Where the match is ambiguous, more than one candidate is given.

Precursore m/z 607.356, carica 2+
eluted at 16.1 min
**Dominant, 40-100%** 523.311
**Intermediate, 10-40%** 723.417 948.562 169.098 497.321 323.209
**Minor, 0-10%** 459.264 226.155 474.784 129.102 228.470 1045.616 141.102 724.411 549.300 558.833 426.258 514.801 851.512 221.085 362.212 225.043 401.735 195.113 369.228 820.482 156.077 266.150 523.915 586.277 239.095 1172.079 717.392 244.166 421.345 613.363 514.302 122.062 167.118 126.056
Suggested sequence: PAPPKPEPRPK
Match confidence: fairly confident
Modifications: none
Chemical formula: C56H92N16O14
Monoisotopic mass: 1212.6979 Da
Intensity explained: 85%
Bonds covered: 7 of 10
Explained peaks:
- 523.31: y9++
- 723.42: y6
- 948.56: y8
- 169.10: b2
- 497.32: y4
- 323.21: int(PPK)
- 226.16: y2-H2O
- 474.78: y8++
- 129.10: y1-H2O
- 1045.62: y9
- 141.10: a2
- 549.30: int(PPKPE)
- 558.83: y10++
- 426.26: y7++
- 514.80: y9-NH3++
- 851.51: y7
- 362.21: y6++
- 195.11: int(PP)
- 266.15: b3
- 717.39: b7
- 244.17: y2
- 514.30: y9-H2O++
- 167.12: int(PP-CO)

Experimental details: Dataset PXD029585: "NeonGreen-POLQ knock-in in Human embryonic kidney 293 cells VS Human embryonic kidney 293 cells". The biological material was derived from Homo sapiens. Nuclear extracts (5 mg) immunoprecipitated with mNeonGreen-Trap magnetic agarose beads, on-bead trypsin/LysC digestion, C18 StageTip desalting; label-free nanoLC-MS/MS on Orbitrap Exploris 480. Sample details: strain: HEK-293T; material: nuclear extract; extract: mNeonGreen-Trap immunoprecipitation. The proteins underwent trypsin digestion. The instrument in this experiment was Orbitrap Exploris 480; ions were fragmented by HCD.